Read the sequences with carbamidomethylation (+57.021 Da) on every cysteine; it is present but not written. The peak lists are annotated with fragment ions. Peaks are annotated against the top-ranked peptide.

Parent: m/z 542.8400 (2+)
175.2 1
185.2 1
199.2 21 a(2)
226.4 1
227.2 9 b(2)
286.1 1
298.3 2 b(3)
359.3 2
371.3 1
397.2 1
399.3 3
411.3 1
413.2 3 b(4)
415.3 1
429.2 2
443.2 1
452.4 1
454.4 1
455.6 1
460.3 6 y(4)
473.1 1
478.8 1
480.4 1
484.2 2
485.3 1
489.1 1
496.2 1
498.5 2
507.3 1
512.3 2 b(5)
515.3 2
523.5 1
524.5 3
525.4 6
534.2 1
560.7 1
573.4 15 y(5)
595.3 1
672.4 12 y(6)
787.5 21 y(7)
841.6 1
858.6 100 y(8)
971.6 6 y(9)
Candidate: LIADVLTLAR
Assignment confidence: very strong
Alternatives: -
Modified residues: none | Calculated mass: 1083.6652 Da | Mass error: +0.2 ppm | Matched intensity: 79% | Bond coverage: 6 of 9 | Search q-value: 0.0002 | Residues the ladder does not order: T7-R10

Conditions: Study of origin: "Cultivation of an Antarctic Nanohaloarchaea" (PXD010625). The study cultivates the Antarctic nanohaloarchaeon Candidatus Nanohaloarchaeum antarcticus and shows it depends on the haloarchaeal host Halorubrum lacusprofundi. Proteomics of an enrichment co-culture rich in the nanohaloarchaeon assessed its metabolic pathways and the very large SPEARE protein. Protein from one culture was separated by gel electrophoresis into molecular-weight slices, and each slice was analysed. Conditions of this sample: run type: fraction series; organism: Candidatus Nanohaloarchaeum antarcticus with Halorubrum lacusprofundi (enrichment co-culture); material: cells (whole cell protein extract); extract: SDS-PAGE gel slice, in-gel trypsin digest; fraction: gel slice 95-175 kDa. Digestion enzyme: trypsin. Data acquired on Orbitrap Fusion Lumos. MS2 resolution: low (0.5 m/z tolerance).